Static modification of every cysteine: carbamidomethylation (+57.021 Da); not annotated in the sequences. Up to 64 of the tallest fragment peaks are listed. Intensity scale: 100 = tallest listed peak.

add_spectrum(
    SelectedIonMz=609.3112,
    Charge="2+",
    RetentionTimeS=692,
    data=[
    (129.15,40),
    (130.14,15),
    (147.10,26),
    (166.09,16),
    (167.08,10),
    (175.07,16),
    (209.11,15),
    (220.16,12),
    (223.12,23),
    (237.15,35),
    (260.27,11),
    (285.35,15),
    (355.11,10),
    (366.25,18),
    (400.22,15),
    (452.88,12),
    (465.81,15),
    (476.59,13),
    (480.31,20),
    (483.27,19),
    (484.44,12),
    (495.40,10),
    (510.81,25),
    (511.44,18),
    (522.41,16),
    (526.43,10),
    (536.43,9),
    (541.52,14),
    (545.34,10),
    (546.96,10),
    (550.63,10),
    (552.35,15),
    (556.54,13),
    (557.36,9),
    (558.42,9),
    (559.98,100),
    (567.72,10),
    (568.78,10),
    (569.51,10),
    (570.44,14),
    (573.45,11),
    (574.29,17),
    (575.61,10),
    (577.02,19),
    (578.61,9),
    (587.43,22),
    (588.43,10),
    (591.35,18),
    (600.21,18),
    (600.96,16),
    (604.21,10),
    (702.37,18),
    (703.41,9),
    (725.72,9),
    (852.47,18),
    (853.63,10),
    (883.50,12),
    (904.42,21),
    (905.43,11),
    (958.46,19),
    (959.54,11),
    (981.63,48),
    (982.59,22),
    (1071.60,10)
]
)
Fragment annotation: 559.98 (y9^2) | 981.63 (y8) | 129.15 (y1-H2O) | 237.15 (b2) | 147.10 (y1) | 982.59 (y8 isotope) | 480.31 (y4) | 958.46 (b8) | 366.25 (b3) | 600.21 (prec-H2O^2) | 852.47 (y7) | 209.11 (a2) | 260.27 (y2) | 959.54 (b8 isotope) | 1071.60 (b9) | 853.63 (y7 isotope)
Putative peptide: VHEKEDGYIK
ID confidence: confident
PTMs: none; Formula: C54H84N14O18; Calculated mass: 1216.6088 Da; Intensity explained: 39%; Bond coverage: 6 of 9; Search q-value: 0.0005; Source protein: Signal peptidase complex catalytic subunit SEC11 (A0A913X4K6); Neutral mass: 1216.608 Da

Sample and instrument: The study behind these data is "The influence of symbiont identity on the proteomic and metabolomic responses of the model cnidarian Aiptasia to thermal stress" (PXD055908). Taxonomy: Exaiptasia diaphana. The study asks how the identity of the dinoflagellate symbiont (native Breviolum minutum versus non-native Symbiodinium microadriaticum or Durusdinium trenchii) shapes the host proteome and metabolome response of the anemone Aiptasia to heat stress. Inoculated anemones were kept at control temperature or ramped to 32 °C, with 5 replicate jars per symbiont and temperature, and the host fraction was analysed. Recorded for this sample: material: host tissue fraction (symbionts removed). Digestion of the proteins employed trypsin. Spectra from Orbitrap Fusion Lumos, fragmentation method HCD. Fragment m/z values are accurate only to about 0.5.